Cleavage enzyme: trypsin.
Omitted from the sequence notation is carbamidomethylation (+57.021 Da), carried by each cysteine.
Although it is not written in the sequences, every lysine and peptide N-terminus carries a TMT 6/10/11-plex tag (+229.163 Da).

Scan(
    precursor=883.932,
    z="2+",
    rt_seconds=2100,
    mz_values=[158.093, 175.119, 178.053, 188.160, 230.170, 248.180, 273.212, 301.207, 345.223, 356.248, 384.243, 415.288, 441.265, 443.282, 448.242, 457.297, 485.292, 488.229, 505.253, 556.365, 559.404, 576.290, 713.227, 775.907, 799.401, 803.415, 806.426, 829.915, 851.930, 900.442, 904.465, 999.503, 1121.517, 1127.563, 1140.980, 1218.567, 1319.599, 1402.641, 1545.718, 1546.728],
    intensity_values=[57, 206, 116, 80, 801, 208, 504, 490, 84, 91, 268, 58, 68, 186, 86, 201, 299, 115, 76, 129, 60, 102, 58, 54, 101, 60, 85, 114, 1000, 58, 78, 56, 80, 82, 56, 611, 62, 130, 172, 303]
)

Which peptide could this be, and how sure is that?
#1 AM(+15.99)TPGCTVQACGLR (prob. 99%)

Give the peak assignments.
175.12 = y1, 345.22 = y3, 505.25 = y4, 576.29 = y5, 803.42 = y7, 904.47 = y8, 1121.52 = y10, 1218.57 = y11, 301.21 = b1, 448.24 = b2, 158.09 = y1-NH3, 488.23 = y4-NH3, 384.24 = b2-CH4SO, 485.29 = b3-CH4SO, 900.44 = b7-CH4SO, 1127.56 = b9-CH4SO, 273.21 = a1, 851.93 = parent-CH4SO 2+, 230.17 = cleaved tag

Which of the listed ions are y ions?
y1, y3, y4, y5, y7, y8, y10 and y11.

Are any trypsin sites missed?
It has none.

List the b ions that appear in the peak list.
b1 and b2.